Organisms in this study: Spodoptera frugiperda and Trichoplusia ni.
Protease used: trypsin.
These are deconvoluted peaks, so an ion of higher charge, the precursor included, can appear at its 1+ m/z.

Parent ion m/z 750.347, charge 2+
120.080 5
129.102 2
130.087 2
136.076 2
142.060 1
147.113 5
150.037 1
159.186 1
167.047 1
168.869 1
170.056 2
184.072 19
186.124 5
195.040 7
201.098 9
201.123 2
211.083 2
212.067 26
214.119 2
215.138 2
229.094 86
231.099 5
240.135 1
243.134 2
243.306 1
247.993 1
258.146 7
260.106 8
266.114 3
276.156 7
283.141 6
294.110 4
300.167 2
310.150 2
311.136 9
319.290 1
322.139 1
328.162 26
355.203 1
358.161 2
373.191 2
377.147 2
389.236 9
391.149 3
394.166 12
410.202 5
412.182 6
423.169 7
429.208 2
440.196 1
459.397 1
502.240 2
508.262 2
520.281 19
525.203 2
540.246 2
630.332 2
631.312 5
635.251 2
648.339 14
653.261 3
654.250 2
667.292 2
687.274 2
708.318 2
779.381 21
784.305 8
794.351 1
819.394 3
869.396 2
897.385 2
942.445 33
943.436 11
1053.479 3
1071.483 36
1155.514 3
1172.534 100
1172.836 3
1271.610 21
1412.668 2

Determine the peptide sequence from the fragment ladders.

A precursor at m/z 750.347 with charge 2+ means a neutral mass of 1498.679 Da.

y series, C-terminal residue first, counted from water plus a proton (19.018):
y1 147.113: +128.095 = K
y2 276.156: +129.043 = E
y3 389.236: +113.080 = L/I
y4 520.281: +131.045 = M
y5 648.339: +128.058 = Q
y6 779.381: +131.042 = M
y7 942.445: +163.064 = Y
y8 1071.483: +129.038 = E
y9 1172.534: +101.051 = T
y10 1271.610: +99.076 = V
What is left from the last y ion to MH+: 228.08 = perhaps M + P, or N + N (order unknown)

b series | from N-terminus | start H+ (1.007):
b2 229.094: +228.087 = perhaps M + P, or N + N (order unknown)
b3 328.162: +99.068 = V
b4 429.208: +101.046 = T

So far the sequence reads [228.087]VTEYMQMLEK, with masses in place of the unread parts. Leu and Ile weigh the same, so both are written L.

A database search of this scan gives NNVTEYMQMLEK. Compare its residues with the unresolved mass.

NN weighs 228.086, for the gap of 228.087.
Peptide mass: 1498.680 Da (calculated).

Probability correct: 99%
Identified fragments:
- y1-H2O, 129.102
- y1-NH3, 130.087
- imm(Y), 136.076
- y1, 147.113
- internal NV-CO, 186.124
- a2, 201.098
- internal VT, 201.123
- b2-H2O, 211.083
- b2-NH3, 212.067
- internal NV, 214.119
- internal LE-CO, 215.138
- b2, 229.094
- internal TE, 231.099
- internal LE, 243.134
- y2-H2O, 258.146
- internal MQ, 260.106
- y2, 276.156
- a3, 300.167
- b3-H2O, 310.150
- b3-NH3, 311.136
- b3, 328.162
- internal QML, 373.191
- y3, 389.236
- internal MQM, 391.149
- b4-NH3, 412.182
- internal YMQ, 423.169
- b4, 429.208
- y4, 520.281
- internal TEYM, 525.203
- b5-H2O, 540.246
- y5-H2O, 630.332
- y5-NH3, 631.312
- y5, 648.339
- y6, 779.381
- y7, 942.445
- y8-H2O, 1053.479
- y8, 1071.483
- y9-NH3, 1155.514
- y9, 1172.534
- y10, 1271.610